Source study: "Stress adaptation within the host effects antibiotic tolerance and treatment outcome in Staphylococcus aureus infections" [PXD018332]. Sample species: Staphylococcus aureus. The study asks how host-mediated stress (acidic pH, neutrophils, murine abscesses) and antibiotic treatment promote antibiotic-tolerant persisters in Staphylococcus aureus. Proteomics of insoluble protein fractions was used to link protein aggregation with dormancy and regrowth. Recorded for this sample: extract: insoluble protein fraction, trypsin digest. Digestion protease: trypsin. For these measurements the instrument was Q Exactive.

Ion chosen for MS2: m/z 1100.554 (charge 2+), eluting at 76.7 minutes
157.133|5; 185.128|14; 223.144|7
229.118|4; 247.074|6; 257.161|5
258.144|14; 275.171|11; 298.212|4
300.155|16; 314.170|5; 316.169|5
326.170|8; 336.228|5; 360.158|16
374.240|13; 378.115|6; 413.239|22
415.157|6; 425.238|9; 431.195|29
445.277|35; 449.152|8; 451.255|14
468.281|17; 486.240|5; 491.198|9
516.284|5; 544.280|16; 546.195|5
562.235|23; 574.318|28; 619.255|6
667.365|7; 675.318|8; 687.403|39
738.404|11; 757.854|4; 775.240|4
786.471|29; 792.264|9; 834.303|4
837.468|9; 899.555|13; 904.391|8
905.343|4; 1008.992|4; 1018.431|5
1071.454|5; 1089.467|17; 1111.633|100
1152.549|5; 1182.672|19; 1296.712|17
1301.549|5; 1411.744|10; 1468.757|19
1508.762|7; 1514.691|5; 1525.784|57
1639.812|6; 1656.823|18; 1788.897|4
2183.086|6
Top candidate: LAIDMMGGDNAPDIVLEAVQK
Probability correct: 99%
PTMs: none | Theoretical neutral mass: 2199.0915 Da | Matched intensity: 80% | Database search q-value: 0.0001 | Protein: Phosphate acyltransferase (plsX, P65738) | Protein positions: 4-24 | Protein's organism: Staphylococcus aureus | Neutral mass: 2199.093 Da | Residues whose order the peaks leave open: L1-A2, P12-D13, Q20-K21
Matched peaks: 275.171 y2 | 374.240 y3 | 445.277 y4 | 574.318 y5 | 687.403 y6 | 786.471 y7 | 899.555 y8 | 1111.633 y10 | 1182.672 y11 | 1296.712 y12 | 1411.744 y13 | 1468.757 y14 | 1525.784 y15 | 1656.823 y16 | 185.128 b2 | 298.212 b3 | 413.239 b4 | 544.280 b5 | 675.318 b6 | 904.391 b9 | 1018.431 b10 | 1089.467 b11 | 1301.549 b13 | 257.161 y2-H2O | 258.144 y2-NH3 | 1508.762 y15-NH3 | 1639.812 y16-NH3 | 1071.454 b11-H2O | 157.133 a2 | 516.284 a5 | 229.118 ID internal | 247.074 DM internal | 300.155 AID internal | 314.170 LEA internal | 326.170 PDI internal | 360.158 IDM internal | 378.115 DMM internal | 425.238 PDIV internal | 431.195 AIDM internal | 491.198 IDMM internal | 667.365 PDIVLE internal